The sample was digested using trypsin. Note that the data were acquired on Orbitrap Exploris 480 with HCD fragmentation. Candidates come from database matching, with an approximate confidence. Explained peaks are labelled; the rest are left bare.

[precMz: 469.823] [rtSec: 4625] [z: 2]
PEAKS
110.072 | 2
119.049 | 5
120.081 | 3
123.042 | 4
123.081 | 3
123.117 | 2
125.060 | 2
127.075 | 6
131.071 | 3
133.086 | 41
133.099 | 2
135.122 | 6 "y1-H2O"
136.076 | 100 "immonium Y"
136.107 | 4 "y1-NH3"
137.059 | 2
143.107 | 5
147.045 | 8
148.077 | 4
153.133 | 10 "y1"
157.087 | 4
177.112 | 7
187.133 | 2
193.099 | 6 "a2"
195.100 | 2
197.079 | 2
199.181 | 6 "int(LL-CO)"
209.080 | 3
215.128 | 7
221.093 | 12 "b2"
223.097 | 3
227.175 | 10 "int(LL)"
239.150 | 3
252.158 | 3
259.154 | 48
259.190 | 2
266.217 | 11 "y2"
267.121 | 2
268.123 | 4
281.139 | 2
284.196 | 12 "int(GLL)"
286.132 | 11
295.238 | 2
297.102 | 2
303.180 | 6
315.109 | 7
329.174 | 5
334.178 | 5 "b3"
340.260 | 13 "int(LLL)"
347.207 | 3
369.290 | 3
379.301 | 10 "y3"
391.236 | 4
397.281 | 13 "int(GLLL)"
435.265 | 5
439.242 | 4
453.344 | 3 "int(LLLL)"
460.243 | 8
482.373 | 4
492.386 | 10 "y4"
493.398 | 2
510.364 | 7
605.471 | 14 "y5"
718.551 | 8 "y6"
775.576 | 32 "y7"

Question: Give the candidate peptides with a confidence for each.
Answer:
  YGLLLLLK[Label:13C(6)], 99%

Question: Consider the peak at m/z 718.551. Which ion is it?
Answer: m/z 718.551 = y6; the last 6 residues (LLLLLK), charge 1+.

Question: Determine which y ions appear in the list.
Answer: y1, y2, y3, y4, y5, y6 and y7.